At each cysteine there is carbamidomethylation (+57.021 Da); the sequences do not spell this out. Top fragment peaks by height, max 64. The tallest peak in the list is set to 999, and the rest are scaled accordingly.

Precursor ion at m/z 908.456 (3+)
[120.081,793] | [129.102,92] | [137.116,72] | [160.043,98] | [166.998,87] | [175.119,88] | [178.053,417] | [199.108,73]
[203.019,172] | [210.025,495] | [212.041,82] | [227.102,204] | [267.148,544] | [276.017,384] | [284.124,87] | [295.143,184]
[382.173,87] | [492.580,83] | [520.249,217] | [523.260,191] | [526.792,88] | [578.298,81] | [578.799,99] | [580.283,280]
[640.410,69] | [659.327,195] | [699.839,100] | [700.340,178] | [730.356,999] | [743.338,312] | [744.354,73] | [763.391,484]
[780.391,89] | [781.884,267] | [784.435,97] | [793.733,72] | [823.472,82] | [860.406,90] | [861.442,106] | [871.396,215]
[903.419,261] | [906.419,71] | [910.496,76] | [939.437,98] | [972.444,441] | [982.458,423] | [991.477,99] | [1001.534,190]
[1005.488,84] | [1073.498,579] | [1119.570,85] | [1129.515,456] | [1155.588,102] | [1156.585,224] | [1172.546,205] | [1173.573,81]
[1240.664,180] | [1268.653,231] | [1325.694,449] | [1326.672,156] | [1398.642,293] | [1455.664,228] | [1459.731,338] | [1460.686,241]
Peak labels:
- y1 +R, 175.119
- y4 +GQY, 523.260
- y5 +G, 580.283
- y6 +Y, 743.338
- y7 +Q, 871.396
- y8 +T, 972.444
- y9 +T, 1073.498
- y12 +PEV, 1398.642
- y12^2, 699.839
- y13 +G, 1455.664
- b11, 1155.588
- b11^2, 578.298
- b12 +L, 1268.653
- b13 +G, 1325.694
- int GPE, 284.124
- b11^2 M+1, 578.799
Hits:
#1 LSRQPALSAACLGPEVTTQYGGQYR | 90%
Formula: C117H187N35O38S
Monoisotopic mass: 2722.3497 Da
Bond coverage: 10 of 24
Protein: Acylamino-acid-releasing enzyme (APEH, P13798)
Position in protein: 20-44
Organism: Homo sapiens
Residues whose order the peaks leave open: L1-C11, P14-V16, G22-Y24

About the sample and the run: The sample was obtained from Homo sapiens. Sample details: material: UPS1 protein standard spike-in; dose: 600 fmol UPS1; method: Q Exactive shotgun LC-MS/MS. Fragmentation used: HCD.